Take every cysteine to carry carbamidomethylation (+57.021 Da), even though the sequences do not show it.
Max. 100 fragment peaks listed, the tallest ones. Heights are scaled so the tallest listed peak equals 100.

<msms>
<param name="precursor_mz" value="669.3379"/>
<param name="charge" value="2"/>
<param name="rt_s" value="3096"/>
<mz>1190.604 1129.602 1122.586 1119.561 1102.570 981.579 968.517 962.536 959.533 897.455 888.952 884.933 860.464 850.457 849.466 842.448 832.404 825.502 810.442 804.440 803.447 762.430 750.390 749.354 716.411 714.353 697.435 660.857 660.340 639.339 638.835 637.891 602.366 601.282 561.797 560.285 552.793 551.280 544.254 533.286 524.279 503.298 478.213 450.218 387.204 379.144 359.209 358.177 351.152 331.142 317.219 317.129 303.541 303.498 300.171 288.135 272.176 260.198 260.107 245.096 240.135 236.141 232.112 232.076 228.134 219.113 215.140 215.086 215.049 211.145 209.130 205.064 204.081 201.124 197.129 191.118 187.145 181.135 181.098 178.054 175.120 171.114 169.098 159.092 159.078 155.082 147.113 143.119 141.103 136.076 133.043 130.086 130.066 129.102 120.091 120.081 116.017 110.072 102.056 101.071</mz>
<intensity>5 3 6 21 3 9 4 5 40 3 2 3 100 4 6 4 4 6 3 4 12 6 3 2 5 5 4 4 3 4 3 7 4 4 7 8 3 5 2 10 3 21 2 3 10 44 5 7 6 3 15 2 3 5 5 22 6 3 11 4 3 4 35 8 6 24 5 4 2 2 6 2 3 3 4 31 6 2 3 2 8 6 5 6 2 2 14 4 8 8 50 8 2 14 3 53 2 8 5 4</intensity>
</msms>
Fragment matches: 120.08 (imm F) | 129.10 (y1-H2O) | 130.09 (y1-NH3) | 133.04 (imm C(cam)) | 143.12 (internal GL-CO) | 147.11 (y1) | 159.09 (imm W) | 171.11 (internal GL) | 191.12 (a2) | 204.08 (internal AC-CO) | 219.11 (b2) | 232.08 (internal AC) | 232.11 (internal CV-CO) | 260.11 (internal CV) | 260.20 (y2) | 317.13 (internal CVG) | 317.22 (y3) | 331.14 (internal ACV) | 351.15 (a3) | 379.14 (b3) | 450.22 (a4) | 478.21 (b4) | 503.30 (y4) | 551.28 (y10-H2O²⁺) | 560.29 (y10²⁺) | 602.37 (y5) | 660.34 (p-H2O²⁺) | 716.41 (y6) | 803.45 (y7) | 842.45 (y8-H2O) | 860.46 (y8) | 959.53 (y9) | 1119.56 (y10) | 1190.60 (y11)
Suggested sequence: FACVGSNVWGLK
Match probability: 99%
Explained intensity: 65%
From protein: Probable DNA-directed RNA polymerase subunit delta (rpoE, A0ABT6TPU6)
Location: 71-82
Observed mass: 1336.661 Da
Order taken from the database: none

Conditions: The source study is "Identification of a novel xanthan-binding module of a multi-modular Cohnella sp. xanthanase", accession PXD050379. Organism: Cohnella sp. Recorded for this sample: strain: 56 VKM B-36720; genome: JAZDQE000000000; material: culture supernatant (secretome); extract: in-gel tryptic digest. The digesting enzyme was trypsin. Acquisition: HCD on Q Exactive HF.